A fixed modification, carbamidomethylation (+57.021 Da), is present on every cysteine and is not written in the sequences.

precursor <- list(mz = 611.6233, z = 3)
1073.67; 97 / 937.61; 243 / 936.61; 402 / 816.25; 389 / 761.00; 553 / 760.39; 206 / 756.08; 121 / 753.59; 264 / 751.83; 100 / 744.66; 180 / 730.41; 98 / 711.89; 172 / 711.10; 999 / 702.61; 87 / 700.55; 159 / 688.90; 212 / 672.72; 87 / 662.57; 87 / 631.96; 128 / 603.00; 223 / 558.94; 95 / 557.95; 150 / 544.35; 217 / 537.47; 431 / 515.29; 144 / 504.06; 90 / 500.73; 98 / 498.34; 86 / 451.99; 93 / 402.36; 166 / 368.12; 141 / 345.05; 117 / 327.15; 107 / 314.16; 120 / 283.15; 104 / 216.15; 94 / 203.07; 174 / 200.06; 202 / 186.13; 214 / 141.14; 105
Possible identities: {"GGAQVSEMHCNFLINR": 0.99}
Modifications: only the fixed ones
Theoretical neutral mass: 1831.8458 Da
Mass error: +1.3 ppm
Backbone bonds with an ion: 9 of 15
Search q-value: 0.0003
Protein's organism: Methylorubrum extorquens
Matched peaks: 402.36: y3, 515.29: y4, 662.57: y5, 936.61: y7, 1073.67: y8, 537.47: y8^2+, 603.00: y9^2+, 711.10: y11^2+, 186.13: b3, 314.16: b4, 498.34: y4-17, 760.39: b8 or y12^2+, 937.61: y7 M+1

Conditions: Sample origin: Methylorubrum extorquens PA1. Recorded for this sample: strain: PA1; material: bacterial cells. The protease used was trypsin. The measurements used Orbitrap Fusion as the mass spectrometer and HCD for fragmentation. Expect fragment mass errors of up to 0.5 m/z.